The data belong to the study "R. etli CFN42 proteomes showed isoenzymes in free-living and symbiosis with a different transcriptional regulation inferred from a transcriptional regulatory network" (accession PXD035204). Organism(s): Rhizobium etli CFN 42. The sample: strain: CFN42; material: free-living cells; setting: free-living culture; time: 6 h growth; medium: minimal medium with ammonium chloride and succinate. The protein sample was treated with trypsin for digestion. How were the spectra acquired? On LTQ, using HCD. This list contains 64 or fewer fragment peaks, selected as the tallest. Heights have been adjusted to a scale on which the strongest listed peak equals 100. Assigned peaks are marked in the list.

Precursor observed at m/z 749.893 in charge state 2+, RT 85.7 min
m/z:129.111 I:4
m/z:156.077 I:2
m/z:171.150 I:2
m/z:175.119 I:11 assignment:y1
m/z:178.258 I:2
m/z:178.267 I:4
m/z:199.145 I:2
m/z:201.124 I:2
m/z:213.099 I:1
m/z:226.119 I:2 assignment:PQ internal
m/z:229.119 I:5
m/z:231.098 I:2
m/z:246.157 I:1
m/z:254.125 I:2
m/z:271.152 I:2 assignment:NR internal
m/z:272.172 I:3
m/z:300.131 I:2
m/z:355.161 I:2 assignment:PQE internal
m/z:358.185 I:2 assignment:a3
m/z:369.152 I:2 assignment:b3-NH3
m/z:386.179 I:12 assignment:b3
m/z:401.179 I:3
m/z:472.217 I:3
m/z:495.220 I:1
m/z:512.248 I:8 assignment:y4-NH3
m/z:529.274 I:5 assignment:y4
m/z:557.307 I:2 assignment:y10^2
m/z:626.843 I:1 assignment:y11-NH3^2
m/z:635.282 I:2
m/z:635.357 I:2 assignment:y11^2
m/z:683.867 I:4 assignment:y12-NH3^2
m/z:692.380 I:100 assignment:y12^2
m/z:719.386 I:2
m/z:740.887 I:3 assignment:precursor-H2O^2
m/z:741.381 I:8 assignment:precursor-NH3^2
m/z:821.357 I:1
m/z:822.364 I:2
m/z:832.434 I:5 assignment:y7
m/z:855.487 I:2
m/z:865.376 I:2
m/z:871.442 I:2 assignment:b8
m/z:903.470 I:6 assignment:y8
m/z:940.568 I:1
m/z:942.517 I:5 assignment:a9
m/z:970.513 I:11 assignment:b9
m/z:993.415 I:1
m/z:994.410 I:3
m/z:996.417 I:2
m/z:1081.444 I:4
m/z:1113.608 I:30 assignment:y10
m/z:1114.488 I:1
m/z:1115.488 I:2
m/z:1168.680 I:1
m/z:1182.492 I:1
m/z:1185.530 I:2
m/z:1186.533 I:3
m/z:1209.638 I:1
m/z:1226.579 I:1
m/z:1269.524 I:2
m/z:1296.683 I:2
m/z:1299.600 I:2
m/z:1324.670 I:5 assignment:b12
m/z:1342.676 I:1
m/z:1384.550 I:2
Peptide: DNRPIAGFVPQER
Estimated confidence: 0.99
Modified residues: none
Formula: C65H103N21O20
Theoretical neutral mass: 1497.7688 Da
Share of listed intensity explained: 73%
Bonds covered: 8 of 12
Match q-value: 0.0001
From protein: Plasmid partitioning protein RepBf2 (repBf2, Q2JZ82)
Observed mass: 1497.771 Da
Residues whose order the peaks leave open: P4-I5, G7-F8, P10-E12